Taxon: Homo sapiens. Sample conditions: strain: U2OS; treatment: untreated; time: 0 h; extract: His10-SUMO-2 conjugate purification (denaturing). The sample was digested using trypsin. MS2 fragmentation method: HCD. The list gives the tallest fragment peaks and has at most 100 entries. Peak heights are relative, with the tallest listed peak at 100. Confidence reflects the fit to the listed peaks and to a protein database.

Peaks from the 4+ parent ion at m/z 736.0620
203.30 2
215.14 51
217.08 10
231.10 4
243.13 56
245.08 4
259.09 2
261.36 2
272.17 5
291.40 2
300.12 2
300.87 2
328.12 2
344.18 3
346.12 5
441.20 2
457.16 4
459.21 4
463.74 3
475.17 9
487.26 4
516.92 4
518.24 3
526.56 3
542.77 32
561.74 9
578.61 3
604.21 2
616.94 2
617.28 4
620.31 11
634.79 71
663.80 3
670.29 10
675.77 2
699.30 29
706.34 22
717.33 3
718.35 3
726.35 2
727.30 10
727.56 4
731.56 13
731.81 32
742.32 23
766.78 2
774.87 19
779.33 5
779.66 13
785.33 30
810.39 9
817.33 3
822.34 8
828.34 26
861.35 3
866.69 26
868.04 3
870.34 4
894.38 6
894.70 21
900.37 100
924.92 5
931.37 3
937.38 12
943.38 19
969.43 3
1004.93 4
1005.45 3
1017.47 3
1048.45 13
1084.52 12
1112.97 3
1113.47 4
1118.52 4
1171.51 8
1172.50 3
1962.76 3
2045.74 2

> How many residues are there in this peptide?
The peptide is 26 residues long.

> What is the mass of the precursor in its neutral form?
From (m/z − 1.00728) × 4 we get 2940.219 Da.

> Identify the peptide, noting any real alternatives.
IETDEEESC(cam)DNAHGDANQPARDSQPR (99%)

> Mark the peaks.
y2	272.17
y4	487.26
y8++	463.74
y11++	620.31
y13++	706.34
y14++	774.87
y14+++	516.92
y15++	810.39
y16+++	578.61
y17++	924.92
y18++	1004.93
y18+++	670.29
y19++	1048.45
y19+++	699.30
y20++	1112.97
y20+++	742.32
y21+++	785.33
y22+++	828.34
y23+++	866.69
y24+++	900.37
y25+++	943.38
b2	243.13
b3	344.18
b4	459.21
b4-H2O	441.20
a2	215.14
precursor-H2O++++	731.56
precursor-NH3++++	731.81
internal-TD	217.08
internal-ET	231.10
internal-DE	245.08
internal-EE	259.09
internal-ETD-H2O	328.12
internal-ETD	346.12
internal-ETDE	475.17
y20++ iso1	1113.47

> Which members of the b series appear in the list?
b2, b3 and b4.

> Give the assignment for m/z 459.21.
m/z 459.21 is labelled b4, which refers to the first 4 residues (IETD), charge 1+.

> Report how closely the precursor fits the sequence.
m/z calculated: 736.0617. Resulting error: +0.4 ppm.